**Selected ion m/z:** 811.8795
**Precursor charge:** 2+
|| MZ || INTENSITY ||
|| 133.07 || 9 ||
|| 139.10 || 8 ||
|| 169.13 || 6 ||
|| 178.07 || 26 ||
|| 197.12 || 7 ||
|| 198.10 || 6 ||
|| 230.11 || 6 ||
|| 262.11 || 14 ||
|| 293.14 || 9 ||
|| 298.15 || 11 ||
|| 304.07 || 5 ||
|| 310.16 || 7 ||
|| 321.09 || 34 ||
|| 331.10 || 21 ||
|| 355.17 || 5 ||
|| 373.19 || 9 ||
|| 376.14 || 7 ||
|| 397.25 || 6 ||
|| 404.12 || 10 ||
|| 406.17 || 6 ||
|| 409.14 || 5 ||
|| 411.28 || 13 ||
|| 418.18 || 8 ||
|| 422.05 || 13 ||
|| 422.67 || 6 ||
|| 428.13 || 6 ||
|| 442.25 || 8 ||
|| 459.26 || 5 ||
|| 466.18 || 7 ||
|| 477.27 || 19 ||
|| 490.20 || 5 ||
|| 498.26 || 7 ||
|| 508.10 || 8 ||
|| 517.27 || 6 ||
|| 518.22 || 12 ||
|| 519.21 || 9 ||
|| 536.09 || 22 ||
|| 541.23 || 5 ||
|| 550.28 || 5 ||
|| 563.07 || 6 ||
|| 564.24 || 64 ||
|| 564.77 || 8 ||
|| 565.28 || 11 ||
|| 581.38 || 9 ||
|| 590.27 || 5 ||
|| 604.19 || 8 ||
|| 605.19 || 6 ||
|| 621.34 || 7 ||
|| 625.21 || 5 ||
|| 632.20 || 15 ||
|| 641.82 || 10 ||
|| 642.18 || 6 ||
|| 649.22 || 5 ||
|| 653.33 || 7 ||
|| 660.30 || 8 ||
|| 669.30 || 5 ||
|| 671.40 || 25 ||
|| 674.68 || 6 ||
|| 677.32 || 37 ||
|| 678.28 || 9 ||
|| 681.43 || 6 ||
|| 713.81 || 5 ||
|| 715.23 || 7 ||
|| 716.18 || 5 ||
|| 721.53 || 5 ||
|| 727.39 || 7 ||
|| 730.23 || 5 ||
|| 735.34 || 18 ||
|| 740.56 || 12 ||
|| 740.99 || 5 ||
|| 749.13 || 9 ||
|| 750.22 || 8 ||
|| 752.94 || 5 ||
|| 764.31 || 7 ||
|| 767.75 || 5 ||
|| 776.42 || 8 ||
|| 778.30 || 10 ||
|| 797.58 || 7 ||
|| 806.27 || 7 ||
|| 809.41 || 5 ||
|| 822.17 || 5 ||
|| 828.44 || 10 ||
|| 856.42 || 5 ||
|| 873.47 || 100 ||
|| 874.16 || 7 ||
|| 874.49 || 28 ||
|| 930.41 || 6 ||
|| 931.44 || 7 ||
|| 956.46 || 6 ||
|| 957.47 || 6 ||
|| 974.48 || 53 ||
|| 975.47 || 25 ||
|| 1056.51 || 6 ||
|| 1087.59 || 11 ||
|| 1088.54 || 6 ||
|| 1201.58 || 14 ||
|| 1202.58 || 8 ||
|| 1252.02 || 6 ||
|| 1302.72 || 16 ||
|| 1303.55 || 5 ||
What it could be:
1. C[Carbamidomethyl]C[Carbamidomethyl]TNITPVISSQDK (99%)
Calculated monoisotopic mass: 1621.7440 Da
Mass error: +0.3 ppm
Matched intensity: 51%
Backbone bonds with an ion: 10 of 13
Order not shown by the fragments: S11-Q12, D13-K14
Ions assigned: 133.07 -> a1; 262.11 -> y2; 293.14 -> a2; 321.09 -> b2; 373.19 -> y3-NH3; 404.12 -> b3-H2O; 422.05 -> b3; 459.26 -> y4-H2O; 477.27 -> y4; 508.10 -> a4; 518.22 -> b4-H2O; 536.09 -> b4; 564.24 -> y5; 632.20 -> b5-NH3; 649.22 -> b5; 660.30 -> y6-NH3; 677.32 -> y6; 678.28 -> y6 iso1; 776.42 -> y7; 856.42 -> y8-NH3; 873.47 -> y8; 956.46 -> y9-H2O; 957.47 -> y9-NH3; 974.48 -> y9; 975.47 -> y9 iso1; 1087.59 -> y10; 1088.54 -> y10 iso1; 1201.58 -> y11; 1202.58 -> y11 iso1; 1302.72 -> y12; 1303.55 -> y12 iso1

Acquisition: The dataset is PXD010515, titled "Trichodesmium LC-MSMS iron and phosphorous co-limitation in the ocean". The sample originates from Trichodesmium erythraeum IMS101. Sample conditions: strain: IMS101. Digestion: trypsin. Spectra were acquired on Orbitrap Fusion. Low-resolution MS/MS; allow 0.5 m/z on fragment masses.